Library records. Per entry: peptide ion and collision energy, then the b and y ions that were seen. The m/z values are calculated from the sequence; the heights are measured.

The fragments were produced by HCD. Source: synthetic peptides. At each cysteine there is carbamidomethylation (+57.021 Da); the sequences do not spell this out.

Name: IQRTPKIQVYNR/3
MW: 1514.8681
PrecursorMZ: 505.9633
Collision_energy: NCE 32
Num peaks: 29
175.1190 13 y1
226.6162 1 y3++
242.1499 15 b2
250.1530 5 b4++
289.1619 9 y2
298.6794 4 b5++
340.1797 1 y5++
362.7269 26 b6++
396.7218 3 y6++
398.2510 10 b3
419.2689 35 b7++
452.2252 52 y3
483.2982 24 b8++
499.2987 18 b4
509.2956 5 y8++
532.8324 5 b9++
551.2936 80 y4
559.8195 3 y9++
637.8701 12 y10++
671.3855 2 b11++
679.3522 100 y5
701.8993 33 y11++
724.4464 64 b6
792.4363 31 y6
837.5305 9 b7
920.5312 3 y7
965.5891 1 b8
1017.5840 2 y8
1118.6317 1 y9

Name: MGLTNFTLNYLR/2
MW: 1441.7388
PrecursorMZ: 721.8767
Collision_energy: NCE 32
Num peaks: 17
175.1190 18 y1
189.0692 44 b2
288.2030 10 y2
302.1533 26 b3
403.2010 9 b4
451.2664 13 y3
463.7584 1 y7++
517.2439 3 b5
565.3093 29 y4
664.3123 3 b6
678.3933 40 y5
779.4410 100 y6
926.5094 62 y7
1040.5524 71 y8
1141.6000 60 y9
1254.6841 3 y10
1311.7056 12 y11

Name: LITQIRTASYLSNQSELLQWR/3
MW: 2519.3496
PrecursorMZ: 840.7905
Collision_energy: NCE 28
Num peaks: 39
175.1190 23 y1
227.1754 33 b2
328.2231 6 b3
358.2161 1 y5++
361.1983 55 y2
449.2794 1 b8++
456.2816 5 b4
489.2568 67 y3
492.7955 6 b9++
530.2827 5 y8++
569.3657 3 b5
574.3271 12 b10++
587.3042 4 y9++
602.3409 54 y4
630.8691 5 b11++
674.3852 8 b12++
687.3622 2 y11++
715.4250 49 y5
725.4669 7 b6
731.4066 6 b13++
795.4359 23 b14++
838.9520 8 b15++
844.4676 48 y6
897.5516 14 b8
903.4733 8 b16++
931.4996 100 y7
960.0153 4 b17++
976.5029 6 y16++
984.5837 23 b9
1016.5573 3 b18++
1033.0449 3 y17++
1059.5582 24 y8
1097.0742 5 y18++
1147.6470 73 b10
1173.6011 21 y9
1204.1400 2 y20++
1347.7631 18 b12
1373.7172 4 y11
1461.8060 8 b13